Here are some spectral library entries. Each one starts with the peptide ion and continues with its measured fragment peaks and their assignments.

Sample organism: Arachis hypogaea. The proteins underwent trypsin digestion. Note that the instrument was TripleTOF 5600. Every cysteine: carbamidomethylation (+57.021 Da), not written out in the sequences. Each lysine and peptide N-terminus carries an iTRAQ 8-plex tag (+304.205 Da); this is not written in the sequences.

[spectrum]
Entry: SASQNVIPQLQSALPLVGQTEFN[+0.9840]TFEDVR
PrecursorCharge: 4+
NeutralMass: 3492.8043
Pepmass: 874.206
m/z (Th);Abundance;annotation
175.120;260;y1
201.182;162;
211.144;272;internal IP
226.118;626;internal PQ
259.097;173;
274.187;999;y2
313.136;173;
339.199;162;
366.182;173;
389.209;194;y3
392.242;237;b1
463.271;284;
463.291;177;b2
467.237;194;
467.264;325;internal PQLQ
550.307;183;b3
607.317;223;
625.325;226;
678.359;450;
678.383;248;b4
693.381;161;
722.433;201;
738.422;279;
766.354;646;
766.386;389;y6
791.411;192;
792.394;659;
792.423;886;b5
792.452;205;
863.486;193;a6
881.388;173;y7
881.418;348;
891.460;583;
891.488;765;b6
1004.534;344;
1004.572;701;b7
1028.449;203;
1028.479;206;y8
1443.624;282;y12
1443.681;181;
Match confidence: near certain

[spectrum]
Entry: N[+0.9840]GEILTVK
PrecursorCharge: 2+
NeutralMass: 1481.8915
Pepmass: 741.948
m/z (Th);Abundance;annotation
110.068;112;
136.077;134;
138.042;112;
143.100;358;
145.102;270;
147.112;101;
159.103;92;
163.103;223;
201.171;101;
201.184;505;
203.185;236;
219.193;391;
221.194;101;
259.098;156;
305.204;156;
323.225;181;
376.242;157;
419.238;134;
420.240;527;b1
420.263;90;
451.319;337;y1
550.377;123;y2
606.290;135;
606.310;122;b3
651.450;154;
691.402;92;
701.328;97;
719.412;201;
764.520;144;y4
832.485;181;b5
915.528;123;
1014.573;122;b7-H2O
1032.565;145;
1063.648;189;y7
1063.686;100;
1178.694;583;
1179.675;106;
1338.816;96;
1464.881;91;
1482.900;999;p
Match confidence: near certain